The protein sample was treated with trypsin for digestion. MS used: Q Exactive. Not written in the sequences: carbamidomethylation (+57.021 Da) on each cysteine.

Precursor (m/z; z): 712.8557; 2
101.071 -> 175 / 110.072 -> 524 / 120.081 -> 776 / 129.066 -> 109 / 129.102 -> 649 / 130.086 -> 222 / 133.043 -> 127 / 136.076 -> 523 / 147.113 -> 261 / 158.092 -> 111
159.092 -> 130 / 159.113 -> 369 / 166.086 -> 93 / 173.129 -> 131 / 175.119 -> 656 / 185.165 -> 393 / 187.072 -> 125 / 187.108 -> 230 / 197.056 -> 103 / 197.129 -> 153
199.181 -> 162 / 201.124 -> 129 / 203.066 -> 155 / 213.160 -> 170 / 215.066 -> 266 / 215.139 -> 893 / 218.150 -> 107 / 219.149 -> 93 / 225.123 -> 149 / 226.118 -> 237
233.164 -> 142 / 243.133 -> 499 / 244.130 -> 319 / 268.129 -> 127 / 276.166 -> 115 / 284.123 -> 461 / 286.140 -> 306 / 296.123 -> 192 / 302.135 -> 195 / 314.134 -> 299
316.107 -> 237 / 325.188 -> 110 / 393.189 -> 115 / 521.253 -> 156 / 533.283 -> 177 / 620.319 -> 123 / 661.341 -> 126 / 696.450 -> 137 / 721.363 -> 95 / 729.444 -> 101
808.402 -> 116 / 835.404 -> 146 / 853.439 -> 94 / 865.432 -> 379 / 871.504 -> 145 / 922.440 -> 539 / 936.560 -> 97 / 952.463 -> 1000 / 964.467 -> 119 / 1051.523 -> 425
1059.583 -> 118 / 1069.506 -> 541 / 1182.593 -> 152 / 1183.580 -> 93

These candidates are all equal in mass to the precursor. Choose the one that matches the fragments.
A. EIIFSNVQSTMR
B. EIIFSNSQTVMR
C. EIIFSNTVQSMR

The answer is EIIFSNTVQSMR, option C. Ion matches (b and y): 7 for A, 7 for B and 10 for C.

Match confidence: 0.90
Ion assignments: 101.07: immonium Q | 120.08: immonium F | 158.09: y1-17 | 175.12: y1 | 215.14: a2 | 225.12: b2-18 | 243.13: b2 | 393.19: y3 | 521.25: y4 | 620.32: y5 | 721.36: y6 | 835.40: y7 | 922.44: y8 | 1069.51: y9 | 1182.59: y10